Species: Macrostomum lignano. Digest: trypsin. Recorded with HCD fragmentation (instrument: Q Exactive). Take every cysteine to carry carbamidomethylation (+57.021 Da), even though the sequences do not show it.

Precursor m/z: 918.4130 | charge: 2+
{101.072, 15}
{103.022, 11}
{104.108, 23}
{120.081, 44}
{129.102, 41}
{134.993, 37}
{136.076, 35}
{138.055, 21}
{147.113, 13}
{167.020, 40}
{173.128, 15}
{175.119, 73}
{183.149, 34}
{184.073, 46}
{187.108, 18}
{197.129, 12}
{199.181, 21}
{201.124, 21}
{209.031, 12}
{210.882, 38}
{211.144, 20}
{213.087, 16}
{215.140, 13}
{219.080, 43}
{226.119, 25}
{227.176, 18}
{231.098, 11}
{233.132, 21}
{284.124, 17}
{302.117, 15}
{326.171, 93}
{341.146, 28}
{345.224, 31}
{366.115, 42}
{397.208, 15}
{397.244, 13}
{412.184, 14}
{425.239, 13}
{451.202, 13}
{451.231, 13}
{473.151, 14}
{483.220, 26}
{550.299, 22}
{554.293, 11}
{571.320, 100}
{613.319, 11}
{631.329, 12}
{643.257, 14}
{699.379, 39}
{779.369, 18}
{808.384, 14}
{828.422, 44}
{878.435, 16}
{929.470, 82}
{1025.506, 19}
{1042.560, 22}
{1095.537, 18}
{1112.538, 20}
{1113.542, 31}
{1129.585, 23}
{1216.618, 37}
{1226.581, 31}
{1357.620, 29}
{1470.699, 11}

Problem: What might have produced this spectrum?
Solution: AM(+15.99)M(+15.99)IMNSFVNDVFER
Estimated probability: 99%

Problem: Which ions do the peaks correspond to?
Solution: 120.081 is immonium F, 175.119 is y1, 219.080 is b2, 302.117 is b3-CH4SO, 366.115 is b3, 451.231 is y3, 550.299 is y4, 779.369 is y6, 878.435 is y7, 1025.506 is y8, 1112.538 is y9, 1226.581 is y10, 1357.620 is y11, 1470.699 is y12
Probable second peptide in the scan: LLSSETPQDAAPIDVSSLTEQPEGIR, charge 3, m/z 918.47; its peaks: 227.176 is b2, 345.224 is y3, 571.320 is y5, 631.329 is b6, 699.379 is y6, 828.422 is y7, 929.470 is y8, 1042.560 is y9, 1113.542 is b11, 1129.585 is y10, 1216.618 is y11